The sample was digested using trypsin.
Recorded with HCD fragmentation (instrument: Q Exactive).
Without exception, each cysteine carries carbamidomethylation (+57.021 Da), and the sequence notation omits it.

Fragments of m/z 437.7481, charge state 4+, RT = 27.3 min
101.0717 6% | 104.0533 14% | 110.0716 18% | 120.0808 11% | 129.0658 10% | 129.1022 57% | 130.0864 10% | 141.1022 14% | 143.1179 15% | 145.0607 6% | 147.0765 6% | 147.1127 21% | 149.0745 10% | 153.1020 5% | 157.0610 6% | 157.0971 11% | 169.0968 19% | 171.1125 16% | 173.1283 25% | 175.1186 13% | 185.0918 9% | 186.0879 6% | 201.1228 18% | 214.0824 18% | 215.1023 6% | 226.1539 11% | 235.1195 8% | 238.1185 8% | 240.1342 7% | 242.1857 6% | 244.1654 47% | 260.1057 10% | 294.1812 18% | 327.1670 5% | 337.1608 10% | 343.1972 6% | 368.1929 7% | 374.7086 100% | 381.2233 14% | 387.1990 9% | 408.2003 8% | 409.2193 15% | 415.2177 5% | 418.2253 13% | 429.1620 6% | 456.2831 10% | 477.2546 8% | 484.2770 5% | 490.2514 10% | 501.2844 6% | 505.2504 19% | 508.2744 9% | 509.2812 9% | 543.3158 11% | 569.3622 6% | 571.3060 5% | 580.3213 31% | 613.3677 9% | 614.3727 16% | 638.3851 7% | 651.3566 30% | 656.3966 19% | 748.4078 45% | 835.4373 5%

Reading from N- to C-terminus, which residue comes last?
Lysine [K].

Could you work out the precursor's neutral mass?
1746.963 Da, i.e. (m/z − 1.00728) × 4.

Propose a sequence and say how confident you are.
1) LKVDLSLGSSPAAQHPK - 99%

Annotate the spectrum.
101.07 → Q immonium
110.07 → H immonium
129.10 → y(1)-H2O
130.09 → y(1)-NH3
141.10 → int(PA-CO)
143.12 → int(LG-CO)
145.06 → int(GS)
147.11 → y(1)
157.10 → int(SP-CO)
169.10 → int(PA)
171.11 → int(LG)
173.13 → int(LS-CO)
185.09 → int(SP)
201.12 → int(LS)
215.10 → int(VD)
226.15 → y(2)-H2O
235.12 → int(HP)
240.13 → int(PAA)
242.19 → b(2)
244.17 → y(2)
327.17 → y(10)+++
337.16 → int(AQH)
343.20 → int(KVD)
368.19 → int(PAAQ)
374.71 → y(7)++
381.22 → y(3)
408.20 → int(AAQH)
409.22 → y(8)-H2O++
415.22 → int(VDLS)
418.23 → y(8)++
456.28 → b(4)
490.25 → y(10)++
505.25 → int(PAAQH)
509.28 → y(4)
569.36 → b(5)
580.32 → y(5)
638.39 → b(6)-H2O
651.36 → y(6)
656.40 → b(6)
748.41 → y(7)
835.44 → y(8)

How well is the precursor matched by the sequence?
The theoretical value, m/z 437.7480, yields a relative error of +0.3 ppm.